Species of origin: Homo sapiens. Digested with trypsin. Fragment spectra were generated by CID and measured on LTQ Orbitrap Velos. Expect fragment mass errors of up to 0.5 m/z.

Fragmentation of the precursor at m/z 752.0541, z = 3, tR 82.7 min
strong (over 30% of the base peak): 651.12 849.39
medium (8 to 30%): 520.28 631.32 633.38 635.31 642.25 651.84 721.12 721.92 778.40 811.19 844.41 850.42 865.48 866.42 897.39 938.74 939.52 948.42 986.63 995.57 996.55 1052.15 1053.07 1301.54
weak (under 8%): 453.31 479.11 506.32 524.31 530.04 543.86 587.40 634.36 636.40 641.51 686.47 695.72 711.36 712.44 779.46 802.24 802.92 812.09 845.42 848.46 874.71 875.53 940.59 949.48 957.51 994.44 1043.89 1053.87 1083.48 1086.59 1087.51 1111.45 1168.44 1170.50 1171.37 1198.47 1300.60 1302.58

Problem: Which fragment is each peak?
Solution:
ion	m/z
y4	506.32
y5	635.31
y7	865.48
y8	994.44
b4	520.28
b5	633.38
b7	844.41
b8	957.51
b9	1086.59
b9^2	543.86
b10^2	587.40
b11^2	631.32
b17^2	995.57
y7-17	848.46
b17-18^2	986.63
b5 13C	634.36
b7 13C	845.42
y7 13C	866.42

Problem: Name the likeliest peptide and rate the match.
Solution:
#1 IR[+6.0201]EDLPNLESSEETEQINK[+4.0251] - 0.99

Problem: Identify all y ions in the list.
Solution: y4, y5, y7 and y8.